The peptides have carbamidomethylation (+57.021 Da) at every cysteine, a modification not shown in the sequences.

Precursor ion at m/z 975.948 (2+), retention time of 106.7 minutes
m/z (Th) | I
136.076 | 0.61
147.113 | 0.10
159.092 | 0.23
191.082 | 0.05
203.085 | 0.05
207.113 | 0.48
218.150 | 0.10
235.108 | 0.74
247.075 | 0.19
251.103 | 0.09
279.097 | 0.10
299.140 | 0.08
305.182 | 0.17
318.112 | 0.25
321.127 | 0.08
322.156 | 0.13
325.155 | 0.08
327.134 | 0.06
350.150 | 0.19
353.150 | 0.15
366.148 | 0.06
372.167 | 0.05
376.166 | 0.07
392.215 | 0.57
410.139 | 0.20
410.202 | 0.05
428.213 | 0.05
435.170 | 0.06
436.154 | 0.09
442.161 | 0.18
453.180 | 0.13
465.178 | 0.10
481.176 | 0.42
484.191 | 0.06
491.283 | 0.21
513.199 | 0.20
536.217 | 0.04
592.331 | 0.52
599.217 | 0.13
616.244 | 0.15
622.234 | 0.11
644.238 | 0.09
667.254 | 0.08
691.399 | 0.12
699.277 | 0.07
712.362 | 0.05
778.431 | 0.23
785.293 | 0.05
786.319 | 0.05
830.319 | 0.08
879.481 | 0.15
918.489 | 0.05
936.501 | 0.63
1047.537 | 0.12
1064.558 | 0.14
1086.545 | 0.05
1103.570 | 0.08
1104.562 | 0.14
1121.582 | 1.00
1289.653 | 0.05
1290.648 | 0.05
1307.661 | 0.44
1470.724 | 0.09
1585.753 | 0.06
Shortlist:
  YAMDYWGQGTSVTVSSAK (0.99)
Modifications: none
Elemental formula: C86H127N21O29S
Monoisotopic mass: 1949.8829 Da
Specificity: one end was not made by the enzyme
Order not fixed by the main ion series: Y1-A2
Annotation: 1121.582 y(12) | 235.108 b(2) | 936.501 y(10) | 136.076 Imm-Y | 392.215 y(4) | 592.331 y(6) | 207.113 a(2) | 1307.661 y(13) | 481.176 b(4) | 318.112 internal AMD | 778.431 y(8) | 159.092 Imm-W | 491.283 y(5) | 410.139 internal MDY | 247.075 internal MD | 350.150 internal YW | 305.182 y(3) | 616.244 a(5) | 879.481 y(9) | 1064.558 y(11) | 1104.562 y(12)-NH3 | 322.156 internal YW-CO | 453.180 a(4) | 1047.537 y(11)-NH3 | 691.399 y(7) | 279.097 internal DY | 218.150 y(2) | 465.178 internal DYW | 147.113 y(1) | 1470.724 y(14) | 251.103 internal DY-CO | 644.238 b(5) | 830.319 b(6) | 1103.570 y(12)-H2O | 366.148 b(3) | 1585.753 y(15) | 372.167 internal WGQ | 1290.648 y(13)-H2O iso1 | 918.489 y(10)-H2O | 203.085 internal AM | 1289.653 y(13)-H2O

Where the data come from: The protein sample was treated with trypsin for digestion. Setup: Q Exactive HF, HCD.